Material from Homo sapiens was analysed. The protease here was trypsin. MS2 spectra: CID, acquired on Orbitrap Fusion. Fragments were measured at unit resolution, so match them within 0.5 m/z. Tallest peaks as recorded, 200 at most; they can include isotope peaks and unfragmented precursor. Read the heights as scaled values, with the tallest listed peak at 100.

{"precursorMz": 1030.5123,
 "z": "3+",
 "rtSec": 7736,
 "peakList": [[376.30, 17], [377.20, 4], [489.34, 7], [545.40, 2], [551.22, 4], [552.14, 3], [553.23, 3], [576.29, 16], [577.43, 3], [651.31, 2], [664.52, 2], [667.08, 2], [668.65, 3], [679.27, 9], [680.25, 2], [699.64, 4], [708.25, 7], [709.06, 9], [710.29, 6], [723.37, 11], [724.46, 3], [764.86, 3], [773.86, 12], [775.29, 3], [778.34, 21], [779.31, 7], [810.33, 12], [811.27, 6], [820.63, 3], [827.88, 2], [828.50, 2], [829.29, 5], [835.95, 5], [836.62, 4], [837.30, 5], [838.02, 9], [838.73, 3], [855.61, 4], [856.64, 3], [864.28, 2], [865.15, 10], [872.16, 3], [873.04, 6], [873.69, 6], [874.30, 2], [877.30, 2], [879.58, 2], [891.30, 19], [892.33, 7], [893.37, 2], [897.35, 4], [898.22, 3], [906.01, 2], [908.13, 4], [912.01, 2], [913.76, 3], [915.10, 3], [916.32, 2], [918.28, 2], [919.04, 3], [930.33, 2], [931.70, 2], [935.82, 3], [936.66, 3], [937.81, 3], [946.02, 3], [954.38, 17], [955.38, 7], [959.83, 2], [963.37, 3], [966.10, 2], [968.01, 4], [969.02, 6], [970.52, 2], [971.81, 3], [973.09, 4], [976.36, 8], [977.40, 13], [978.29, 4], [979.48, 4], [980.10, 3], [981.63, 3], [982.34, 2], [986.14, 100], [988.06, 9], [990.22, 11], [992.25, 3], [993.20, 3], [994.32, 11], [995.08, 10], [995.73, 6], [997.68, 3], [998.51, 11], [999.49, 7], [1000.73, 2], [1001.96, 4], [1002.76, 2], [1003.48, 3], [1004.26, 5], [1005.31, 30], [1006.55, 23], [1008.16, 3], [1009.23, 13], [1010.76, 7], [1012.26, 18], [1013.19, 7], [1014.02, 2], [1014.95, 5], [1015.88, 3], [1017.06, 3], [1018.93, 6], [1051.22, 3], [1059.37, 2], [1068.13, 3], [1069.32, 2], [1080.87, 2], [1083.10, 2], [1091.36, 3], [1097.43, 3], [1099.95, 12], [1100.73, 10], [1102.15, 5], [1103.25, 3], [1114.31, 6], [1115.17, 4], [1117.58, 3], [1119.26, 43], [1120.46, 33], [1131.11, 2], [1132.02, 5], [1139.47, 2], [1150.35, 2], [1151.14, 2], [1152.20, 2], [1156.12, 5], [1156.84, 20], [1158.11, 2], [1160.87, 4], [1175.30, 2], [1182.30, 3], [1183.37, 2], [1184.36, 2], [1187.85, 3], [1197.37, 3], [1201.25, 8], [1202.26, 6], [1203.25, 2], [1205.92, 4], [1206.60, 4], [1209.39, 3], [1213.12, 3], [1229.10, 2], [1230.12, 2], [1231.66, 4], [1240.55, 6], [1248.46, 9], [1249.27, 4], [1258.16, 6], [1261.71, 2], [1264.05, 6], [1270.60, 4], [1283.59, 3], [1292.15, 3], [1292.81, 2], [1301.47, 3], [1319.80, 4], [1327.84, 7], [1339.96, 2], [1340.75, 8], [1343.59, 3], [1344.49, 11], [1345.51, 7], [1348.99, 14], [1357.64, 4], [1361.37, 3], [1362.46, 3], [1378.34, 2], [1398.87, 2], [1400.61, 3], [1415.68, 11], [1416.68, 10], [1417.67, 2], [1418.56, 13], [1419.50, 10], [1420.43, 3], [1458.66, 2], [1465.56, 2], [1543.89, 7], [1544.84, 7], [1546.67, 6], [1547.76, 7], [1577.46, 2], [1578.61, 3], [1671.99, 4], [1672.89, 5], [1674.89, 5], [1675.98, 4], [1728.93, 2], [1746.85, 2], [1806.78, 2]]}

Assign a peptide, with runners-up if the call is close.
[+229.1629]-SSFQVLNNPQAQQGC[+57.0215]SC[+57.0215]GSSFSIK[+229.1629]
Estimated confidence: 99%

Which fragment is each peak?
{"376.30": "y1", "377.20": "y1 M+1", "551.22": "b3", "576.29": "y3", "577.43": "y3 M+1", "679.27": "b4", "680.25": "b4 M+1", "723.37": "y4", "724.46": "y4 M+1", "773.86": "y12^2", "778.34": "b5", "779.31": "b5 M+1", "810.33": "y5", "811.27": "y5 M+1", "838.02": "y13^2", "865.15": "b14^2", "891.30": "b6", "892.33": "b6 M+1", "897.35": "y6", "954.38": "y7", "955.38": "y7 M+1", "986.14": "y16^2", "1005.31": "b7", "1099.95": "y18^2", "1119.26": "b8", "1156.84": "y19^2", "1201.25": "y9", "1202.26": "y9 M+1", "1248.46": "b21-18^2", "1344.49": "b10 or y10-17", "1415.68": "b11", "1416.68": "b11 M+1", "1418.56": "y11", "1419.50": "y11 M+1", "1546.67": "y12", "1547.76": "y12 M+1", "1728.93": "b14"}

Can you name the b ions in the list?
b3, b4, b5, b6, b7, b8, b11 and b14.

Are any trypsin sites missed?
Count: 0.

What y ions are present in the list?
y1, y3, y4, y5, y6, y7, y9, y11, y12, y13, y16, y18 and y19.